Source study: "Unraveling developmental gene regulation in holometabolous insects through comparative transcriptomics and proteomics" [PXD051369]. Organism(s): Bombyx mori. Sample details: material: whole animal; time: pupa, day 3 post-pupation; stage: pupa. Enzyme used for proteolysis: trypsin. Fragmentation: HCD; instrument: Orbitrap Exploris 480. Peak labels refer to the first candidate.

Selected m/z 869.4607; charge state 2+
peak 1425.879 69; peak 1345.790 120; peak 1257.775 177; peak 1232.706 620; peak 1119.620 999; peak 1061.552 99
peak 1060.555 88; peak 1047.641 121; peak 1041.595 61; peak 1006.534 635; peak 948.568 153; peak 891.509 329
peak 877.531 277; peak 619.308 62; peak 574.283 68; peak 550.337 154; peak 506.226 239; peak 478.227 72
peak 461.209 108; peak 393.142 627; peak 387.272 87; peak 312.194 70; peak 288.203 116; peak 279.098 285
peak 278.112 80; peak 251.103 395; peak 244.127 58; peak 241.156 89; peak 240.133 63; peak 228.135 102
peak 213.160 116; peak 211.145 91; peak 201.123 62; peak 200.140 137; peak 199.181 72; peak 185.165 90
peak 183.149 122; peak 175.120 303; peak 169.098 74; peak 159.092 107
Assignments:
- y1, 175.120
- int(VL-CO), 185.165
- int(NL-CO), 200.140
- int(VL), 213.160
- int(NL), 228.135
- a2, 251.103
- int(YN), 278.112
- b2, 279.098
- y2, 288.203
- y3, 387.272
- b3, 393.142
- a4, 478.227
- b4, 506.226
- y4, 550.337
- b5, 619.308
- y7, 891.509
- y8, 1006.534
- y9, 1119.620
- y10, 1232.706
- y11, 1345.790
Candidate: DYNLLLDNNIYVLR
ID confidence: almost certain
Runners-up: none close
Mods: none; Elemental formula: C79H124N20O24; Monoisotopic mass: 1736.9097 Da; Precursor error: -1.7 ppm; Intensity explained: 73%; Backbone bonds with an ion: 10 of 13; Protein: GOLD domain-containing protein (A0A8R2AEY6); Protein positions: 201-214; Organism: Bombyx mori; Residues the ladder does not order: D1-Y2, N8-I10